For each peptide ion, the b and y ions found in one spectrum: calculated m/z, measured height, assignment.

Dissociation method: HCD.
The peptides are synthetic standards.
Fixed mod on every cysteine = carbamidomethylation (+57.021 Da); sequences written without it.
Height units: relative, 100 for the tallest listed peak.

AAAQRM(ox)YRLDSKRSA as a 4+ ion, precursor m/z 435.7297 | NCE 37
143.081 51 b2
177.087 11 y2
231.145 6 y4^2+
274.661 67 y5^2+
332.175 3 y6^2+
333.188 34 y3
388.717 4 y7^2+
461.283 24 y4
466.767 6 y8^2+
466.914 5 y11^3+
509.600 28 y12^3+
521.944 6 b13^3+
533.279 100 y13^3+
548.299 98 y9^2+
548.315 98 y5
550.955 7 b14^3+
556.958 94 y14^3+
596.798 14 b10^2+
621.817 7 y10^2+
663.342 24 y6
776.426 13 y7

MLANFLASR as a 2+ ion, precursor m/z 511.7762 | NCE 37
175.119 11 y1
245.132 28 b2
262.151 6 y2
297.174 1 y5^2+
316.169 10 b3
333.188 15 y3
430.212 1 b4
446.272 21 y4
577.280 1 b5
593.341 22 y5
690.364 5 b6
707.383 36 y6
761.401 8 b7
778.421 100 y7
891.505 19 y8

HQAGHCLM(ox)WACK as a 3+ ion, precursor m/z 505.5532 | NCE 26
147.113 53 y1
266.125 100 b2
307.143 53 y2
346.140 87 b6^2+
378.181 35 y3
394.183 22 b4
402.682 44 b7^2+
476.200 69 b8^2+
492.709 55 y7^2+
531.242 58 b5
564.260 66 y4
569.240 33 b9^2+
604.758 56 b10^2+
625.267 65 y10^2+
689.297 43 y11^2+
711.295 44 y5
824.379 37 y6
984.410 22 y7

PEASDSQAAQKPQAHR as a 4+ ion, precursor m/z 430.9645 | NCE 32
175.119 10 y1
227.103 19 b2
298.140 13 b3
304.667 10 y5^2+
312.178 5 y2
312.510 4 y8^3+
368.714 22 y6^2+
383.215 6 y3
385.172 13 b4
432.744 7 y7^2+
468.262 35 y8^2+
500.199 33 b5
503.781 34 y9^2+
587.231 8 b6
608.326 100 y5
736.421 18 y6

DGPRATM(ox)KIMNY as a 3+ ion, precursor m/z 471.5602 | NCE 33
173.056 19 b2
182.081 100 y1
213.608 2 b4^2+
249.127 4 b5^2+
296.124 9 y2
299.651 4 b6^2+
408.193 3 y6^2+
426.210 5 b4
437.216 7 b8^2+
493.758 13 b9^2+
497.247 7 b5
559.278 33 b10^2+
572.286 5 y9^2+
598.294 16 b6
616.300 9 b11^2+
620.812 8 y10^2+
649.323 2 y11^2+
668.344 2 y5
745.330 9 b7
815.379 1 y6
873.425 3 b8

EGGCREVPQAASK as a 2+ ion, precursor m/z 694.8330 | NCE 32
147.113 34 y1
234.145 84 y2
305.182 34 y3
376.219 28 y4
507.227 28 b9^2+
542.746 48 b10^2+
578.264 14 b11^2+
601.330 65 y6
630.312 32 y12^2+
689.267 15 b6
788.336 100 b7
1013.447 33 b9
1084.484 31 b10
1155.521 52 b11
1242.553 21 b12